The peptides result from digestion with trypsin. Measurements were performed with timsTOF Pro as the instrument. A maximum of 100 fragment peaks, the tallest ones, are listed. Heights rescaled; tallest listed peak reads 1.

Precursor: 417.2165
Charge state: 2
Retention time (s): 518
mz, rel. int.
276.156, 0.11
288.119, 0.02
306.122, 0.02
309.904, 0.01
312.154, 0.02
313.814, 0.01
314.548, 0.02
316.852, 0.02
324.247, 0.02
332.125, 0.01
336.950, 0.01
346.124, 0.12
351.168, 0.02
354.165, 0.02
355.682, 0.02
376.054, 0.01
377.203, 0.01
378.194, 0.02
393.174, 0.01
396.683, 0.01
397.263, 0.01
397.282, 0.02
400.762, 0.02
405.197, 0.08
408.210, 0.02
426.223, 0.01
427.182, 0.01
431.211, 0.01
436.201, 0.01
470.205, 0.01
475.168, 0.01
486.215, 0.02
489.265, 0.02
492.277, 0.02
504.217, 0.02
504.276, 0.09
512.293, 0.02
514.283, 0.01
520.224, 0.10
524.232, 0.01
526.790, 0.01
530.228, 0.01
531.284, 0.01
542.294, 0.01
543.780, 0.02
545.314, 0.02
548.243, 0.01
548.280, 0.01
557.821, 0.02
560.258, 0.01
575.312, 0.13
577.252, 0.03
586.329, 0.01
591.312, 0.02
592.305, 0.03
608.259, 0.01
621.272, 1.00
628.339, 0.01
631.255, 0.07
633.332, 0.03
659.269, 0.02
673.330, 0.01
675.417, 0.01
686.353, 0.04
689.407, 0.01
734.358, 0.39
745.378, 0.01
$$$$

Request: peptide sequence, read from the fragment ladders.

The neutral mass calculated from the precursor m/z 417.2165 and charge 2+ is 832.418 Da.

y ladder, starting at 19.018 for water plus a proton, read from the C-terminus:
y2 276.156: +257.138 = maybe E + K, or R + T; order not shown
y3 405.197: +129.041 = E
y4 520.224: +115.027 = D
y5 621.272: +101.048 = T
y6 734.358: +113.086 = L/I
Spacing between the final y ion and MH+: 99.07 = V

Partial sequence: VLTDE[gap 257.138]. Any L could be I.

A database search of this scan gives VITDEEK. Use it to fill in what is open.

- EK: calculated 257.138, observed 257.138
Peptide mass: 832.418 Da (calculated).

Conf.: high
Identified fragments:
y5: 621.272
y6: 734.358
TDE internal: 346.124
y2: 276.156
y4: 520.224
y3: 405.197
precursor-H2O²⁺: 408.210
TDEE internal: 475.168